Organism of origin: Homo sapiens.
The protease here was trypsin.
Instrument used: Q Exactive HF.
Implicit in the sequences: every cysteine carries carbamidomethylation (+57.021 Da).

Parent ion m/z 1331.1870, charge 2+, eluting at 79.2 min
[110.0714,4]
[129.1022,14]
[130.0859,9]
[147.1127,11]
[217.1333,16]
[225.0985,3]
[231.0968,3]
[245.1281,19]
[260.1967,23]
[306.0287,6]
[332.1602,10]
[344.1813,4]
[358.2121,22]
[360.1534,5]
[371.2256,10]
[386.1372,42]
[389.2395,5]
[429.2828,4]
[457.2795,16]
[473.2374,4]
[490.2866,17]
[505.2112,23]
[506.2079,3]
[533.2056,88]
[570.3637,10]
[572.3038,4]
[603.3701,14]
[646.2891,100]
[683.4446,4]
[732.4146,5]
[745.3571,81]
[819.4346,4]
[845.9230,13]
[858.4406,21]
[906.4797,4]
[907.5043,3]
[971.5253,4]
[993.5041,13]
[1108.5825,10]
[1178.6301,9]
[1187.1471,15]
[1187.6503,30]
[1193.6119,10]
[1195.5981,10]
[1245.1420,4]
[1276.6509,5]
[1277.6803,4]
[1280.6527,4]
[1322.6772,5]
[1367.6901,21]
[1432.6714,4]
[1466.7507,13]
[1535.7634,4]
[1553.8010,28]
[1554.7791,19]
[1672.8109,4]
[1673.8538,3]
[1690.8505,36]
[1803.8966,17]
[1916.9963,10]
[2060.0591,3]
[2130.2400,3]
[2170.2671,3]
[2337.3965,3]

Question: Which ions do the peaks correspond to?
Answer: y1 (147.1127), y2 (260.1967), y3 (389.2395), y4 (490.2866), y5 (603.3701), y6 (732.4146), y7 (819.4346), y8 (906.4797), y9 (993.5041), y11 (1193.6119), y12 (1280.6527), y13 (1367.6901), y14 (1466.7507), y15 (1553.8010), y16 (1690.8505), y16^2 (845.9230), y18 (1916.9963), y22^2 (1187.1471), b3 (386.1372), b4 (533.2056), b5 (646.2891), b6 (745.3571), b7 (858.4406), b8 (971.5253), b9 (1108.5825), y1-H2O (129.1022), y1-NH3 (130.0859), y3-H2O (371.2256), y15-H2O (1535.7634), y22-NH3^2 (1178.6301), a4 (505.2112), parent-NH3^2 (1322.6772), int. PF-CO (217.1333), int. HS (225.0985), int. TE (231.0968), int. PF (245.1281), int. ELT (344.1813), int. PFL (358.2121), int. DPF (360.1534), int. PFLV (457.2795), int. DPFL (473.2374), int. PFLVL (570.3637), int. PFLVLL (683.4446), Imm-H (110.0714), y22^2+i (1187.6503)

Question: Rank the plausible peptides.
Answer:
1. [+42.0106]-MDPFLVLLHSVSSSLSSSELTELK [very strong, 99%]